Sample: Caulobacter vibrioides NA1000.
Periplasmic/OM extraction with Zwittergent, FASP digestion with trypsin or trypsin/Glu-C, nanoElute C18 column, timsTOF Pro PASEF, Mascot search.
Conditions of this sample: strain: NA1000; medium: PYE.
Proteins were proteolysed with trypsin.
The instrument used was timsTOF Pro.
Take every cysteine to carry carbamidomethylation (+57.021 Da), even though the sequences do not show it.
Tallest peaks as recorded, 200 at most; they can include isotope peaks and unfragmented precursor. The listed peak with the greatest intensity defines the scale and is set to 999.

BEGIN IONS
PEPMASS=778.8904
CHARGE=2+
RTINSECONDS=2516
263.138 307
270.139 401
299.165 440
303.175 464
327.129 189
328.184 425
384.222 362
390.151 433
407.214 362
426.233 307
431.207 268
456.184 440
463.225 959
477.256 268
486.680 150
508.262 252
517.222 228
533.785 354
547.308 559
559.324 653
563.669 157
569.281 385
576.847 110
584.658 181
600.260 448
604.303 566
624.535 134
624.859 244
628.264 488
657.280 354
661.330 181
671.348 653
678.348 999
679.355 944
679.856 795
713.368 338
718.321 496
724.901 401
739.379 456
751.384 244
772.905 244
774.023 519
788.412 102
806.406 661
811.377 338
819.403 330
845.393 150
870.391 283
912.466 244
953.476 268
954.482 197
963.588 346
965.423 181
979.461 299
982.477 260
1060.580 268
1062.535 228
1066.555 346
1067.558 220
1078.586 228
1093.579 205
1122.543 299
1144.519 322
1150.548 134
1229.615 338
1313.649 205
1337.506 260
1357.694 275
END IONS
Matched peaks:
547.308: y5
678.348: y6 +M
806.406: y7 +Q
953.476: y8 +F
1066.555: y9 +I
533.785: y9²⁺
1229.615: y10 +Y
1357.694: y11 +Q
604.303: b5
751.384: b6 +F
661.330: y6-NH3
788.412: y7-H2O
954.482: y8+i
1067.558: y9+i
Sequence: AQQYIFQMQ(+0.98)GLTK, probability 80%
Neutral mass: 1555.766 Da